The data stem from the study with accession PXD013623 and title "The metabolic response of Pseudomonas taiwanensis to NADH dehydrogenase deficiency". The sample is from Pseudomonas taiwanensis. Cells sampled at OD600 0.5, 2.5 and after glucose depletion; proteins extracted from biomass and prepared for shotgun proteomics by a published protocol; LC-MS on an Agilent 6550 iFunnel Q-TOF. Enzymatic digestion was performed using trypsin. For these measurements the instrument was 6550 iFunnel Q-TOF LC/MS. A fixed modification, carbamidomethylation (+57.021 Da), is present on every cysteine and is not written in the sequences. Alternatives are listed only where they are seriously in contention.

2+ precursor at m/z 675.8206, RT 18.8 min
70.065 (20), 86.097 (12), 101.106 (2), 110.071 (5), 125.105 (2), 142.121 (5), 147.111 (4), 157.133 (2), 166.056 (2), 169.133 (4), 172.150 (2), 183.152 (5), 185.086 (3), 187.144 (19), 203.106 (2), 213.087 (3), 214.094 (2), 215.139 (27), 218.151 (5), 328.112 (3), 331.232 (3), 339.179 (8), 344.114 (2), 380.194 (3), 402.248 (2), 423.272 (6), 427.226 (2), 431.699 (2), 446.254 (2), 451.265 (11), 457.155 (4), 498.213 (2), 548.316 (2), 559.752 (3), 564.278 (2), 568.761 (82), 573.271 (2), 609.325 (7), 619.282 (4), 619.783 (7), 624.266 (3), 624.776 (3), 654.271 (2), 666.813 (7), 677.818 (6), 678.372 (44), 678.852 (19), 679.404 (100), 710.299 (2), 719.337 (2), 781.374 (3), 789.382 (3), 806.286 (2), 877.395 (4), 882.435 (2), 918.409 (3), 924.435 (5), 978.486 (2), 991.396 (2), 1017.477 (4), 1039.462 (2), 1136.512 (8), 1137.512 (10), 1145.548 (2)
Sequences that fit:
1. LTPDDEAYDIAK 99%
Monoisotopic mass: 1349.6351 Da
Error: -6.2 ppm
Intensity explained: 45%
Bond coverage: 9 of 11
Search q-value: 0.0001
From protein: Type VI secretion system contractile sheath large subunit (tssC, A0ABR6V3R9)
Protein's organism: Pseudomonas taiwanensis
Precursor neutral mass: 1349.627 Da
Assignments:
70.07: Imm-P
86.10: Imm-L/I
101.11: Imm-K
147.11: y1
187.14: a2
213.09: internal-PD
215.14: b2
218.15: y2
328.11: internal-PDD
331.23: y3
427.23: b4
446.25: y4
457.16: internal-PDDE
559.75: y10-H2O++
568.76: y10++
609.33: y5
619.28: y11++
666.81: p-H2O++
924.44: y8
1039.46: y9
1136.51: y10
1137.51: y10 isotope